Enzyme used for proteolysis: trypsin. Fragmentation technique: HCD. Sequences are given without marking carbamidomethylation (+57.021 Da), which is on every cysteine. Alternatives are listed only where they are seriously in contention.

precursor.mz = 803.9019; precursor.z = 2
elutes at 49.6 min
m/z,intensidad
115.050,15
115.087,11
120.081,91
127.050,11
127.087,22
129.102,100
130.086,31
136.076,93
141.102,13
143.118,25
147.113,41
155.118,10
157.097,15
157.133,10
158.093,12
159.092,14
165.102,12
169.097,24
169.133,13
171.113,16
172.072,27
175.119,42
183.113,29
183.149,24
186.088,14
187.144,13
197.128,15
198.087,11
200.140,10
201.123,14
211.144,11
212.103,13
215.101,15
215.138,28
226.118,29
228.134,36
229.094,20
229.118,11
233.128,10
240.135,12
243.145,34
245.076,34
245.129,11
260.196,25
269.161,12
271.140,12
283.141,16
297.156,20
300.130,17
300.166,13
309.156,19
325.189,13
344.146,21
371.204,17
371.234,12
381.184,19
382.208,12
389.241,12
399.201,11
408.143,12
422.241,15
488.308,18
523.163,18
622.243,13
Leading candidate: GGGVGAVVDEYDVELK
Estimated probability: 0.99
Mods: none
Calculated mass: 1605.7886 Da
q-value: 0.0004
Observed mass: 1605.789 Da
Order not fixed by the main ion series: G5-A6, V7-D12
Assigned peaks: b2 115.050, y1-H2O 129.102, y1-NH3 130.086, immonium Y 136.076, y1 147.113, b3 172.072, internal-VGA 228.134, a4 243.145, y2 260.196, b4 271.140, internal-VDE 344.146, a6 371.204, y3-H2O 371.234, b6-H2O 381.184, y3 389.241, b6 399.201, internal-DEY 408.143, y4 488.308